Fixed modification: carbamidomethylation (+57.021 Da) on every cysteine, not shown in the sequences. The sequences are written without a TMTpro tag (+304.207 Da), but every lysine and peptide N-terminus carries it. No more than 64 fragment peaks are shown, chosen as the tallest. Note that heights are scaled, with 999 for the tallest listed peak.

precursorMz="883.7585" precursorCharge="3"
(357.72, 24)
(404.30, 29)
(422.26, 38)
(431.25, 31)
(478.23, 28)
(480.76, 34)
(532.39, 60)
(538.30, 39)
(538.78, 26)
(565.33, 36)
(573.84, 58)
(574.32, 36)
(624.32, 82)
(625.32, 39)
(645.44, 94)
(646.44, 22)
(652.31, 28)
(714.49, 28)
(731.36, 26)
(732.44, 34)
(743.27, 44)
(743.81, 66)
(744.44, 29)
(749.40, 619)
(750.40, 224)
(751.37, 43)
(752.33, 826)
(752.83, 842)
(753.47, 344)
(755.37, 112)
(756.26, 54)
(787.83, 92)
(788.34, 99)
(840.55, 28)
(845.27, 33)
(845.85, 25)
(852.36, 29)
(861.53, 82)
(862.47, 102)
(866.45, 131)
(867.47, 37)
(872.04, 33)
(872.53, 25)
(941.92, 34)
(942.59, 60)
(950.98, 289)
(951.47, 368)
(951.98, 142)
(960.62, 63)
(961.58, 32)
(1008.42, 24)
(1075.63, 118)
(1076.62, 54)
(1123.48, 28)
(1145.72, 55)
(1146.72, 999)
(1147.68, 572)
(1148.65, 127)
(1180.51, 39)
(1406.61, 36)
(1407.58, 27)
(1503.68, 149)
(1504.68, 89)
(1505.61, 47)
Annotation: [(478.23, "y4+"), (565.33, "y5+"), (652.31, "y6+"), (749.40, "y7+"), (1008.42, "y9+"), (1123.48, "y10+"), (1180.51, "y11+"), (1406.61, "y13+"), (1503.68, "y14+"), (752.33, "y14++"), (787.83, "y15++"), (404.30, "b1+"), (532.39, "b2+"), (645.44, "b3+"), (861.53, "b5+"), (960.62, "b6+"), (1075.63, "b7+"), (1146.72, "b8+"), (731.36, "y7-H2O+"), (862.47, "y8-H2O+"), (714.49, "b4-H2O+"), (755.37, "b12-H2O++ or b12-NH3++"), (646.44, "b3+ M+1"), (750.40, "y7+ M+1"), (961.58, "b6+ M+1"), (1076.62, "b7+ M+1"), (1147.68, "b8+ M+1"), (1407.58, "y13+ M+1"), (1504.68, "y14+ M+1")]
Putative peptide: VQISEVDAPPEGDQMPSSTDSR
Estimated probability: 0.99
Calculated mass: 2648.2560 Da; Error: -0.9 ppm; Backbone bonds with an ion: 15 of 21; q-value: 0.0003

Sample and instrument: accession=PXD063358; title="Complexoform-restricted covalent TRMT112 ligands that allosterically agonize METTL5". Sample origin: Homo sapiens. Conditions of this sample: strain: Ramos; material: cells; extract: streptavidin enrichment of probe-labelled proteins (protein-directed ABPP); method: TMT multiplex, MS3, Orbitrap; multiplexed conditions: DMSO or competitors FWG-1A, FWG-1B, FWG-2A, FWG-2B (50 µM, 3 h) followed by alkyne probes FWG-3A, FWG-3B, FWG-4A, FWG-4B (10 µM, 1 h); fraction: 03. enzyme=trypsin. For these spectra the fragmentation method was CID. Low-resolution MS/MS; allow 0.5 m/z on fragment masses.